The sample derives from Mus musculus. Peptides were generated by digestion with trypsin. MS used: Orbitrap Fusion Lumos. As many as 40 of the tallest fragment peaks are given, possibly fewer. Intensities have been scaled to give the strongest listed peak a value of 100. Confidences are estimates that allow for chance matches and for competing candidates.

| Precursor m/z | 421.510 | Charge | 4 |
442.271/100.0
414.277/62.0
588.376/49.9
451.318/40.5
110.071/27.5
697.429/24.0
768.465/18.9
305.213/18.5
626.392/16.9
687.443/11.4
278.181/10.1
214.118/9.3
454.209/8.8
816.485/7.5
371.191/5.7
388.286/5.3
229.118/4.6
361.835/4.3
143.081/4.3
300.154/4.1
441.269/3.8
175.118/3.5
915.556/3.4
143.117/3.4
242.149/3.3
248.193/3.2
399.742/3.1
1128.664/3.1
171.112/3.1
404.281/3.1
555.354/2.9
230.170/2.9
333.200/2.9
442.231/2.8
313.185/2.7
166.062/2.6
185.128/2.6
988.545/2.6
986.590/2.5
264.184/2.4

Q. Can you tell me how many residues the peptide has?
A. Residues: 10.

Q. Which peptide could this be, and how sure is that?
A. [TMTpro]-HIAAAVEVHK[TMTpro]
Estimated confidence: firm, 99%

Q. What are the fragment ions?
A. 110.071: imm. H, 143.081: int AA, 143.117: int AV-CO, 171.112: int AV, 185.128: int IA, 214.118: int AAA, 229.118: int VE, 242.149: int AAV, 278.181: b2++, 300.154: int AVE, 305.213: cleaved tag, 313.185: int AAAV, 371.191: int AAVE, 399.742: y4-H2O++, 414.277: a1, 442.271: b1, 451.318: y1, 555.354: b2, 588.376: y2, 626.392: b3, 687.443: y3, 697.429: b4, 768.465: b5, 816.485: y4, 915.556: y5, 986.590: y6, 1128.664: y8